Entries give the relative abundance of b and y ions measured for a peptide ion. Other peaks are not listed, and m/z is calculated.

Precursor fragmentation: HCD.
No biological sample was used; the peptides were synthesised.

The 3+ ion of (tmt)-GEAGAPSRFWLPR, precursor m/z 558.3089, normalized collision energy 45
175.119 | 57 y1
272.172 | 42 y2
287.192 | 10 b1
385.256 | 14 y3
416.234 | 39 b2
437.756 | 1 y6++
478.262 | 38 b8++
487.271 | 32 b3
529.798 | 5 y8++
544.293 | 100 b4
551.796 | 11 b9++
565.317 | 2 y9++
571.335 | 22 y4
593.828 | 2 y10++
615.330 | 66 b5
629.346 | 12 y11++
644.835 | 10 b10++
693.867 | 1 y12++
701.377 | 4 b11++
712.383 | 2 b6
718.404 | 27 y5
749.904 | 3 b12++
799.415 | 7 b7
955.516 | 2 b8
1058.589 | 2 y8
1102.584 | 3 b9

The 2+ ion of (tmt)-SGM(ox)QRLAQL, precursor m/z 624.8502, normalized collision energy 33
132.102 | 5 y1
260.160 | 34 y2
317.202 | 35 b1
331.198 | 9 y3
374.224 | 10 b2
403.213 | 39 b5++
459.755 | 15 b6++
495.274 | 21 b7++
521.259 | 16 b3
559.303 | 100 b8++
600.383 | 13 y5
649.318 | 6 b4
728.441 | 18 y6
875.477 | 5 y7
932.498 | 11 y8
989.540 | 6 b7

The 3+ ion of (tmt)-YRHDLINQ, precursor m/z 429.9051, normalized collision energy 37
147.076 | 5 y1
275.171 | 1 b2++
343.700 | 2 b3++
401.214 | 100 b4++
457.756 | 22 b5++
514.298 | 6 b6++
549.335 | 2 b2
571.319 | 11 b7++
801.421 | 3 b4
914.505 | 2 b5

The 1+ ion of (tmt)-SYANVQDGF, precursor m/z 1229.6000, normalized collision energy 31
317.202 | 18 b1
480.266 | 32 b2
551.303 | 35 b3
665.346 | 100 b4
764.414 | 54 b5
892.473 | 30 b6
1007.500 | 65 b7
1064.521 | 10 b8

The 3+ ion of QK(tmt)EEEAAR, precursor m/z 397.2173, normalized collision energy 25
159.100 | 5 y3++
175.119 | 48 y1
243.666 | 13 b2++
246.156 | 40 y2
308.187 | 17 b3++
317.193 | 84 y3
446.236 | 100 y4
486.324 | 24 b2
531.293 | 45 y7++
575.278 | 44 y5
704.321 | 60 y6

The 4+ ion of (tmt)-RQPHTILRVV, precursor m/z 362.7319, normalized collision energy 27
118.086 | 2 y1
193.639 | 2 b1++
217.155 | 1 y2
243.674 | 2 y4++
250.152 | 15 b4+++
257.669 | 6 b2++
283.835 | 7 b5+++
300.216 | 2 y5++
306.195 | 45 b3++
312.199 | 11 y8+++
373.256 | 18 y3
374.724 | 68 b4++
386.271 | 2 b1
411.258 | 17 b8+++
425.248 | 22 b5++
444.280 | 2 b9+++
467.795 | 2 y8++
481.790 | 4 b6++
486.340 | 100 y4
514.330 | 2 b2
538.332 | 2 b7++
599.424 | 22 y5
611.383 | 3 b3
700.472 | 7 y6

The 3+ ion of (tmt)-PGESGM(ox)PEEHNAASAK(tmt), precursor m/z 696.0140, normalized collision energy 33
376.276 | 22 y1
447.313 | 33 y2
464.264 | 67 y7++
528.785 | 22 y8++
534.345 | 78 y3
605.382 | 100 y4
641.833 | 33 y10++
648.790 | 56 b10++
657.341 | 11 b5
676.419 | 100 y5
705.812 | 89 b11++
741.330 | 67 b12++
776.849 | 44 b13++
790.462 | 89 y6
804.376 | 44 b6
927.521 | 11 y7
1030.471 | 11 b8
1159.514 | 22 b9